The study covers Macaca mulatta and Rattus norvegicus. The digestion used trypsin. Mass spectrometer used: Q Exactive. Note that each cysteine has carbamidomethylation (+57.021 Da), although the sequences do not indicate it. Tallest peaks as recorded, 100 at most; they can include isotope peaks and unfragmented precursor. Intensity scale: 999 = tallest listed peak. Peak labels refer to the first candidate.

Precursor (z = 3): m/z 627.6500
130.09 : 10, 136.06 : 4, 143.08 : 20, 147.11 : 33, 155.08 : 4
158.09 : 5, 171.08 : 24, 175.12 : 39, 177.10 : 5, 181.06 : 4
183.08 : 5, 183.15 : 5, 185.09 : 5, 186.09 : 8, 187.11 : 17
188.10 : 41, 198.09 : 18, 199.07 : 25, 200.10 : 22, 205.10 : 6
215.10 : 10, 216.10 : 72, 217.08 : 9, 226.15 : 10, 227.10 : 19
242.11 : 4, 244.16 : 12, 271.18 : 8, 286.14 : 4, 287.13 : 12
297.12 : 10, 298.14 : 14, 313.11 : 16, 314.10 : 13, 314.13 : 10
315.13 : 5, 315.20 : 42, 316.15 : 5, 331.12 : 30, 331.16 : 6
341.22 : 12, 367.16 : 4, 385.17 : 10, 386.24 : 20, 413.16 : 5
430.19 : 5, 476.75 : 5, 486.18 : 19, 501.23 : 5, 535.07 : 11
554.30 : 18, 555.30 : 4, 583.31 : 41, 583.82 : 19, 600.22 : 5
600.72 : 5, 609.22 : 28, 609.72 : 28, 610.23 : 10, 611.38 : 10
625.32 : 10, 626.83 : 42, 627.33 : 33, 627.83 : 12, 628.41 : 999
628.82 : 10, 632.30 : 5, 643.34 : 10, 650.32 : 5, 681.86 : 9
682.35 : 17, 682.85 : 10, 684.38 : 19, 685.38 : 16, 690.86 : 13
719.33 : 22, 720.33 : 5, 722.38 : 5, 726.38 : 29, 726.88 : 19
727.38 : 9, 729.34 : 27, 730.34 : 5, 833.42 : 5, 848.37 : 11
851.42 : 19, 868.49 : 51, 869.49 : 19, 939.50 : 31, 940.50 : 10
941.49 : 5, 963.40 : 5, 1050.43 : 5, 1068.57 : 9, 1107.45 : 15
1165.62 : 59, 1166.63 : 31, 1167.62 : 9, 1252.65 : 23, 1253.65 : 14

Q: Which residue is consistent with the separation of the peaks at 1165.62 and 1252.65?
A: Gap 87.03: serine (S), residue mass 87.03.

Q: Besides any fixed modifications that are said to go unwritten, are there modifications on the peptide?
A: Modifications to report: none.

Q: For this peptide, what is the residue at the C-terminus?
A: Lysine (K).

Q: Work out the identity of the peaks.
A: 147.11 (y1); 315.20 (y3); 386.24 (y4); 643.34 (y6); 868.49 (y8); 1068.57 (y10); 1165.62 (y11); 583.31 (y11++); 1252.65 (y12); 690.86 (y13++); 726.38 (y14++); 833.42 (y16++); 216.10 (b2); 331.12 (b3); 430.19 (b4); 501.23 (b5); 130.09 (y1-NH3); 625.32 (y6-H2O); 681.86 (y13-H2O++); 682.35 (y13-NH3++); 198.09 (b2-H2O); 199.07 (b2-NH3); 313.11 (b3-H2O); 314.10 (b3-NH3); 413.16 (b4-NH3); 188.10 (a2); 185.09 (internal SP); 187.11 (internal DV-CO); 200.10 (internal AQ); 215.10 (internal DV); 217.08 (internal TD); 226.15 (internal PK); 227.10 (internal PE); 286.14 (internal DVA); 287.13 (internal AQS); 298.14 (internal PEA); 314.13 (internal SPE); 316.15 (internal TDV); 385.17 (internal SPEA); 583.82 (y11++ M+1); 682.85 (y13-NH3++ M+1); 726.88 (y14++ M+1); 727.38 (y14++ M+2); 869.49 (y8 M+1); 1166.63 (y11 M+1); 1167.62 (y11 M+2); 1253.65 (y12 M+1)

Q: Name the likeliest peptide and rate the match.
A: NTDVAQSPEAPKQEAPAK - 0.99

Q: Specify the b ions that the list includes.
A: b2, b3, b4 and b5.